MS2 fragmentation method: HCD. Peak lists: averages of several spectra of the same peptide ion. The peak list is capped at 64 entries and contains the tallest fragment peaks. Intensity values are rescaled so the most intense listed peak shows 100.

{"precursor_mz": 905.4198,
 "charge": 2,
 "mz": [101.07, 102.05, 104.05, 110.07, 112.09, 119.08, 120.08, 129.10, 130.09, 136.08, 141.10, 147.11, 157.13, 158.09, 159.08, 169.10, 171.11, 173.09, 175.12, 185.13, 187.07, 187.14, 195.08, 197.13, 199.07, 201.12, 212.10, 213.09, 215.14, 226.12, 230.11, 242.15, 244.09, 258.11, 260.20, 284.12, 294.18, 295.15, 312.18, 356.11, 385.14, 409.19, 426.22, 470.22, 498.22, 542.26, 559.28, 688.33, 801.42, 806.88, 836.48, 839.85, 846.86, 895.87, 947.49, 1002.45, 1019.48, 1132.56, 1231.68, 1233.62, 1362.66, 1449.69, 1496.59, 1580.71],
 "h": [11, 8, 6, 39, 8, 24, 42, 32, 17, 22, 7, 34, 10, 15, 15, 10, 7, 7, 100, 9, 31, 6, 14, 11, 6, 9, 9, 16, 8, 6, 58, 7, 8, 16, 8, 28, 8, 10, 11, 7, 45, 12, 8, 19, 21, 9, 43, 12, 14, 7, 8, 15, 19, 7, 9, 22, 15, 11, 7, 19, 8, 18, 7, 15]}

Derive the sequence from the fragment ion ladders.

The neutral mass is 1808.825 Da for the 2+ precursor at m/z 905.4198.

y series (read from the C-terminus; start 19.018, water plus a proton):
y1 175.12: +156.10 = R
y 559.28: +384.16 = an unread stretch
y 688.33: +129.05 = E
y 801.42: +113.09 = L/I
y 1019.48: +218.06 = a gap consistent with A + M(+15.99), or M + S
y 1132.56: +113.08 = L/I
y 1233.62: +101.06 = T
y 1362.66: +129.04 = E
y 1449.69: +87.03 = S
y 1580.71: +131.02 = M
The gap from the last y ion to the whole peptide (MH+) is 229.12, which corresponds to a gap consistent with Q + T

Putting the steps together: (229.12 Da)MSETL(218.06 Da)LE(384.16 Da)R. This is not a full sequence. Mass does not tell L from I, so L stands for either.

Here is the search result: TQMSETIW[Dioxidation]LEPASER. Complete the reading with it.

229.12: TQ, 229.106 by calculation
218.06: W[Dioxidation], 218.069 by calculation
384.16: PASE, 384.164 by calculation
Whole peptide: calculated 1808.825 Da, measured 1808.825.

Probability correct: 99%
Fragment assignments:
- 101.07: Q immonium
- 102.05: E immonium
- 104.05: M immonium
- 112.09: R-NH3 immonium
- 158.09: y1-NH3
- 175.12: y1
- 212.10: b2-H2O
- 213.09: b2-NH3
- 230.11: b2
- 542.26: y5-NH3
- 559.28: y5
- 688.33: y6
- 801.42: y7
- 1002.45: y8-NH3
- 1019.48: y8
- 1132.56: y9
- 1233.62: y10
- 1362.66: y11
- 1449.69: y12
- 1580.71: y13